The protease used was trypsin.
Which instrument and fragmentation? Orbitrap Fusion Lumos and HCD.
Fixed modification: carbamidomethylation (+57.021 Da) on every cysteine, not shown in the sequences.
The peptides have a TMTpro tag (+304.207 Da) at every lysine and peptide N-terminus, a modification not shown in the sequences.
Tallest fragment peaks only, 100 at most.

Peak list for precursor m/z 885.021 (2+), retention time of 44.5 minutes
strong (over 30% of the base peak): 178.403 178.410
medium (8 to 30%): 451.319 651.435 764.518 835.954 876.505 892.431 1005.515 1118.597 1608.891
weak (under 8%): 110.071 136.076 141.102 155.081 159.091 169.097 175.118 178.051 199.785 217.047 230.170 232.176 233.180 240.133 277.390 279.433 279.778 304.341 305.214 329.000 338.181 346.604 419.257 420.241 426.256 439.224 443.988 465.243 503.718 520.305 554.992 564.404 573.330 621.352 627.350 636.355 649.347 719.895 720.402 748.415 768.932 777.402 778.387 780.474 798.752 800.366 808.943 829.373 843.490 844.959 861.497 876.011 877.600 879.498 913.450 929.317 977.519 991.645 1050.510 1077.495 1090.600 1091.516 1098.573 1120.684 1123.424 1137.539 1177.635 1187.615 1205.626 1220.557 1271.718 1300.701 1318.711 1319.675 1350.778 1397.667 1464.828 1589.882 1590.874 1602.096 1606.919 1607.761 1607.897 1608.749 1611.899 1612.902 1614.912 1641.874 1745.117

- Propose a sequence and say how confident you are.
  NTEENLLSLK, 0.99

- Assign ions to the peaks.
  305.214 whole tag, 419.257 b1, 451.319 y1, 520.305 b2, 564.404 y2, 621.352 a3, 649.347 b3, 651.435 y3, 764.518 y4, 778.387 b4, 876.011 precursor-H2O++, 876.505 precursor-NH3++, 877.600 y5, 892.431 b5, 977.519 a6, 991.645 y6, 1005.515 b6, 1090.600 a7, 1118.597 b7, 1120.684 y7, 1177.635 a8, 1187.615 b8-H2O, 1205.626 b8, 1300.701 b9-H2O, 1318.711 b9, 1350.778 y9

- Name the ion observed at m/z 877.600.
  For m/z 877.600, the assignment is y5: the last 5 residues (LLSLK), charge 1+.

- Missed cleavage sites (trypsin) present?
  Count: 0.